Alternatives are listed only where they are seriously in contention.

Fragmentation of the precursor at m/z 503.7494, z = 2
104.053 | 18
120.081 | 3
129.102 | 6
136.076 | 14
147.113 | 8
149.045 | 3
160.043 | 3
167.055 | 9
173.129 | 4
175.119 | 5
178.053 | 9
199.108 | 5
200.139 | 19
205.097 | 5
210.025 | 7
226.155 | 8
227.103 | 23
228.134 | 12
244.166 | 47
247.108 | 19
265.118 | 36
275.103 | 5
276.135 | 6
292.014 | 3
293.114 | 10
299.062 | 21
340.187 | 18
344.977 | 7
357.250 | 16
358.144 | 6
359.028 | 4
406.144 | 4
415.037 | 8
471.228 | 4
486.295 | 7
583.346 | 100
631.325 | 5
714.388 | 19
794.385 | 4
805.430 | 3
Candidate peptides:
1. EYMPELPK | 99%
Mods: none; Formula: C46H71N9O14S; Calculated monoisotopic mass: 1005.4841 Da; Precursor mass error: +0.1 ppm; Explained intensity: 69%; Bonds covered: 6 of 7; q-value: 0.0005; Precursor neutral mass: 1005.484 Da; Stretches of unproven order: E1-Y2
Fragment ions:
104.053: immonium M
129.102: y1-H2O
136.076: immonium Y
147.113: y1
199.108: PE-CO internal
226.155: y2-H2O
227.103: PE internal
244.166: y2
265.118: a2
275.103: b2-H2O
293.114: b2
340.187: PEL internal
357.250: y3
358.144: MPE internal
406.144: b3-H2O
471.228: MPEL internal
486.295: y4
583.346: y5
714.388: y6

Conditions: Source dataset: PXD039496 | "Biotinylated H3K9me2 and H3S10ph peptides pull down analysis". The sample analysed here came from Mus musculus. Mouse spermatogonial stem cells were differentiated in vitro for 48 h by co-culture with testicular somatic cells, and lysates were used for pull-down with biotinylated histone H3 peptides. Unmodified H3, H3K9me2 and H3S10ph peptide baits (three replicates each) were compared to identify modification-specific binding proteins. The sample: strain: EGFP-SSC cell line; material: spermatogonial stem cell lysate; treatment: H3S10ph peptide bait; time: 48 h differentiation co-culture; extract: biotin-streptavidin peptide pull-down, on-bead digest. The digesting enzyme was trypsin. MS used: Orbitrap Fusion Lumos. Fragment m/z values are singly charged equivalents where a charge could be assigned, and as recorded otherwise.